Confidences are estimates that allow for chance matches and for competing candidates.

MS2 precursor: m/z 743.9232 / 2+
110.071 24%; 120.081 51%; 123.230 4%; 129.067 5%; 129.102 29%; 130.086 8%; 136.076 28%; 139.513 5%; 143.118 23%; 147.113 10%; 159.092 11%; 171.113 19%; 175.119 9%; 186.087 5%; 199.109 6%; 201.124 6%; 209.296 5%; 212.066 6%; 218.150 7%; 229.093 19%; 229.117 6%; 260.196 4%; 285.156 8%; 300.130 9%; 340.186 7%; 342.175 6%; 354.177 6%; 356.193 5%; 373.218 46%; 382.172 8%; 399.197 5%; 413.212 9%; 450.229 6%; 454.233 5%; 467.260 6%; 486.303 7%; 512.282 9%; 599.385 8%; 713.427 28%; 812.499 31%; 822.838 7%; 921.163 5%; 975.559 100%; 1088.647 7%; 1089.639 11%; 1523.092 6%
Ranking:
1. VANNIYVNLLPTR [99%]
Modifications: none | Molecular formula: C67H111N19O19 | Calculated monoisotopic mass: 1485.8304 Da | Precursor error: +1.0 ppm | Explained intensity: 62% | Cleavages seen: 10 of 12 | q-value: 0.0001
Explained peaks: 975.559: y8 | 373.218: y3 | 812.499: y7 | 136.076: imm(Y) | 713.427: y6 | 143.118: a2 | 171.113: b2 | 229.093: NN internal | 300.130: ANN internal | 175.119: y1 | 413.212: ANNI internal | 512.282: b5 | 285.156: b3 | 599.385: y5 | 382.172: b4-NH3 | 486.303: y4 | 1088.647: y9 | 199.109: PT internal | 342.175: NNI internal | 399.197: b4 | 356.193: y3-NH3 | 186.087: AN internal

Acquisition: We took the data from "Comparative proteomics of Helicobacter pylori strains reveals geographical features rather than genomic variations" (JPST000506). Sample conditions: organism: Helicobacter pylori. Cleavage enzyme: trypsin.